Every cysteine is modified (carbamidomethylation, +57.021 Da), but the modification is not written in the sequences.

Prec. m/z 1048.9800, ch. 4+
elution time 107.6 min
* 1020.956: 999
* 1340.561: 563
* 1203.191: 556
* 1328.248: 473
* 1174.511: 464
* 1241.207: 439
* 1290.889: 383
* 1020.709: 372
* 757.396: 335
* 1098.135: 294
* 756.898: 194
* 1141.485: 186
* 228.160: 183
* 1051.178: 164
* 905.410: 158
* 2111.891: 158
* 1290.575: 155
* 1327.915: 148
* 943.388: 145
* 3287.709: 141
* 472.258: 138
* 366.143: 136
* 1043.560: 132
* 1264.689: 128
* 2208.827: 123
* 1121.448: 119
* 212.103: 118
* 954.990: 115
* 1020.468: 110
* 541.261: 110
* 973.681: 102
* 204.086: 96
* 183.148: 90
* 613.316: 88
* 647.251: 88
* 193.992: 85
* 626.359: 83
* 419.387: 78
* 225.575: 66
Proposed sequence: LPNFLSVEPRPFDPQYYEDEFEDEEMLDEEGRTR via the M+1 peak (prob. 60%)
Measured neutral mass: 4191.891 Da (M+1 peak)
Assignments: 183.15 a2 | 472.26 b4 | 613.32 PRPFD internal | 756.90 b13^2 | 757.40 b13^2 iso1 | 1098.14 y26^3 | 1203.19 y29^3 | 1327.92 y32^3 | 1328.25 y32^3 iso1 | 1340.56 y21^2

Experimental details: The sample under study is from Homo sapiens. Conditions of this sample: strain: U87 glioma cell line; genotype: EGFRvIII mutant; extract: phosphotyrosine immunoprecipitation. The enzyme used for digestion was trypsin. Tandem mass spectra were obtained by HCD.